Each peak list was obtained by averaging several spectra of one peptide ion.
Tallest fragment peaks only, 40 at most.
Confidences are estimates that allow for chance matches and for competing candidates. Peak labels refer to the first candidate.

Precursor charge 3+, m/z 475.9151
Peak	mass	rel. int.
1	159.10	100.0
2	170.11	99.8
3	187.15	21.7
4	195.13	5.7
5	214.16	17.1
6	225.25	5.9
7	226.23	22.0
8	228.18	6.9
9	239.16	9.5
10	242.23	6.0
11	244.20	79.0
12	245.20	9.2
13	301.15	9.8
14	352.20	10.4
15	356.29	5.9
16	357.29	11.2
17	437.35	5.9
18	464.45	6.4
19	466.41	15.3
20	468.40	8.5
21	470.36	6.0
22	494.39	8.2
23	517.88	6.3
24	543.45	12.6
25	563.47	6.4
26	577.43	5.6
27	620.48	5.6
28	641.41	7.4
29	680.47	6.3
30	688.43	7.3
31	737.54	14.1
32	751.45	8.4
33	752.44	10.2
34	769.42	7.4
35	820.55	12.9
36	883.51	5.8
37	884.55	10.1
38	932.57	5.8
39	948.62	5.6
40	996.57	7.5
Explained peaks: immonium W (159.10), y2-18 (226.23), y2 (244.20), b2 (301.15), y3 (357.29), y5 (543.45), y10(2+) (563.47), y11(2+) (620.48), y6 (680.47), y7 (737.54), b7 (883.51), y8 (884.55)
ID: WNIQM(+15.99)GHSVLPK (prob. 0.99)
Residues whose order the peaks leave open: I3-Q4, S8-V9, P11-K12

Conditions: Origin (species): Zea mays. Ions fragmented via HCD. Fragment tolerance: 0.5 m/z.